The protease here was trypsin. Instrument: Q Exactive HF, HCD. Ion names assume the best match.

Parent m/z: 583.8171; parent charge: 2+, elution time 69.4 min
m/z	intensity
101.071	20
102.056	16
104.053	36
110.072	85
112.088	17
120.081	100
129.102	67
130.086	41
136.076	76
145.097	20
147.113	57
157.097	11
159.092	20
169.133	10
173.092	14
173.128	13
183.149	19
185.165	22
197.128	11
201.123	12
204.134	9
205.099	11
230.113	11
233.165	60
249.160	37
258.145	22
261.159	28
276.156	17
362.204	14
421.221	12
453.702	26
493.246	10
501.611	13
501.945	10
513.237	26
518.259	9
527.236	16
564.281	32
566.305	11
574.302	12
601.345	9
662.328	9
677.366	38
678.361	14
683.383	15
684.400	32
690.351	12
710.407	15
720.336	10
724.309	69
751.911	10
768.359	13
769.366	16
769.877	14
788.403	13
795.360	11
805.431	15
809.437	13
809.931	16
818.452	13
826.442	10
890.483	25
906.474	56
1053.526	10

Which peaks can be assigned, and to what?
- Q immonium, 101.071
- M immonium, 104.053
- F immonium, 120.081
- y1-H2O, 129.102
- y1-NH3, 130.086
- y1, 147.113
- y2-NH3, 201.123
- a2, 233.165
- y3-NH3, 258.145
- b2, 261.159
- b3, 362.204
- y5, 493.246
- y10-H2O(2+), 518.259
- y6, 564.281
- y7, 677.366
- b7-NH3, 788.403
- b7, 805.431
- y9, 906.474
- y10, 1053.526

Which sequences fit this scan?
1. LFTQLAMSGAK | 99%